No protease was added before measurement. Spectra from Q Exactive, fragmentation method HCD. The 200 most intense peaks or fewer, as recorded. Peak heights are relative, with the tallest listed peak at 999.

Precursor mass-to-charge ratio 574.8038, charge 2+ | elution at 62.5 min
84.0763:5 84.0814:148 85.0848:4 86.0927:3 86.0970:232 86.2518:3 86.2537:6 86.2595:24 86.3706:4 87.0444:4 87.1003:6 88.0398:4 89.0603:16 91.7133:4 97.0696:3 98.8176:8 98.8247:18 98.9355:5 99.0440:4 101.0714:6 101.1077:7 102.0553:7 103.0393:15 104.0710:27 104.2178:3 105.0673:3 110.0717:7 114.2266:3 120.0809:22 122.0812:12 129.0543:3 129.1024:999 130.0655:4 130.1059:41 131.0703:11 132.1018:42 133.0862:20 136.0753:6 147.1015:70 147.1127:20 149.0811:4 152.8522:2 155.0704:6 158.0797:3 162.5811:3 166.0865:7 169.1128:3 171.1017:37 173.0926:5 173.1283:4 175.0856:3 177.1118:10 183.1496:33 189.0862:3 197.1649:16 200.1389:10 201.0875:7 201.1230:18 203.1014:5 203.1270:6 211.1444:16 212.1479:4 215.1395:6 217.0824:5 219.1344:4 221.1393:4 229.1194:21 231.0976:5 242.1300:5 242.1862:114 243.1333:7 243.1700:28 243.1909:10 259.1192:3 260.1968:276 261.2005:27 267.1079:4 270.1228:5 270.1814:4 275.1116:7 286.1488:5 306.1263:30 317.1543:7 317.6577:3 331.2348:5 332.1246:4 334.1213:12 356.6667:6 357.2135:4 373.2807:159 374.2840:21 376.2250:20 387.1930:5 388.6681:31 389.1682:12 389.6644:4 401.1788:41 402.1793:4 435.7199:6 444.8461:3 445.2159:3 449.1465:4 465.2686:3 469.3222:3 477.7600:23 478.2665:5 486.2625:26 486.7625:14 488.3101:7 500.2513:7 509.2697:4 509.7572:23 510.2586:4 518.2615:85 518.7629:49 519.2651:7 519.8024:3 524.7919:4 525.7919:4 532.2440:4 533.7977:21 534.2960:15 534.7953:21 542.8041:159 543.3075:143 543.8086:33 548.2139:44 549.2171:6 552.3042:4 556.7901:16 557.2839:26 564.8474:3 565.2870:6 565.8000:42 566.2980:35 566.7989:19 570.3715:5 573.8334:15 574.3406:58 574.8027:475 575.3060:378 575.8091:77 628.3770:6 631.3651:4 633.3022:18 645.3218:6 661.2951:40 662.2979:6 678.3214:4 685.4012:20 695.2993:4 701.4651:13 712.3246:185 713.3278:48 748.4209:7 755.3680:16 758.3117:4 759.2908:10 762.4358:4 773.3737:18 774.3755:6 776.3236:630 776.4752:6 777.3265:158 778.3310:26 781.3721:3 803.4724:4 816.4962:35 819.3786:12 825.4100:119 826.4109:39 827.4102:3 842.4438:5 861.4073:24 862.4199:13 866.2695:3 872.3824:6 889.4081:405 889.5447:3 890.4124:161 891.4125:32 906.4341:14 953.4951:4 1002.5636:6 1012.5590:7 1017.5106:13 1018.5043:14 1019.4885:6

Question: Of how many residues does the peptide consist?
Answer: Residue count: 9.

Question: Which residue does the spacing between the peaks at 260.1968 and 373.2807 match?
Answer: The gap comes to 113.0839. The residue that fits is leucine or isoleucine (L/I), residue mass 113.0841.

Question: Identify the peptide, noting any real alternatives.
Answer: REDM[Oxidation]IDIKL
Reliability: 0.95

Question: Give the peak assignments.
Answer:
imm. K-17	84.08
imm. K-17 M+1	85.08
imm. L/I	86.10
imm. D	88.04
imm. K	101.11
imm. E	102.06
y1	132.10
internal-ID-28	201.12
internal-ID	229.12
y2-18	242.19
y2-17	243.17
y2-18 M+1	243.19
y2	260.20
y2 M+1	261.20
b2	286.15
internal-DIK	357.21
y3	373.28
y3 M+1	374.28
b6^2+	388.67
b6^2+ M+1	389.17
b3	401.18
b3 M+1	402.18
y4	488.31
b8-18^2+	500.25
prec-64^2+	542.80
prec-64^2+ M+1	543.31
prec-64^2+ M+2	543.81
b4	548.21
b4 M+1	549.22
prec-18^2+	565.80
prec-18^2+ M+1	566.30
prec-18^2+ M+2	566.80
prec^2+	574.80
prec^2+ M+1	575.31
prec^2+ M+2	575.81
a5	633.30
b5	661.30
b5 M+1	662.30
b6-64	712.32
b6-64 M+1	713.33
y6	748.42
b6-18	758.31
b6-17	759.29
b6	776.32
b6 M+1	777.33
b6 M+2	778.33
b7-64	825.41
b7-64 M+1	826.41
b7-64 M+2	827.41
a7	861.41
b7-17	872.38
b7	889.41
b7 M+1	890.41
b7 M+2	891.41
b8	1017.51

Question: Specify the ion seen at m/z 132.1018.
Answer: Ion: y1. m/z: 132.1018. Corresponds to the last residue (L), charge 1+.

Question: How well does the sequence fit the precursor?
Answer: m/z calculated: 574.8026. Resulting error: +2.0 ppm.

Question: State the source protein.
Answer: Ras-related protein Rab-6A (RAB6A, P20340), residues 185 to 193.

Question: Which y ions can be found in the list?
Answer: y1, y2, y3, y4 and y6.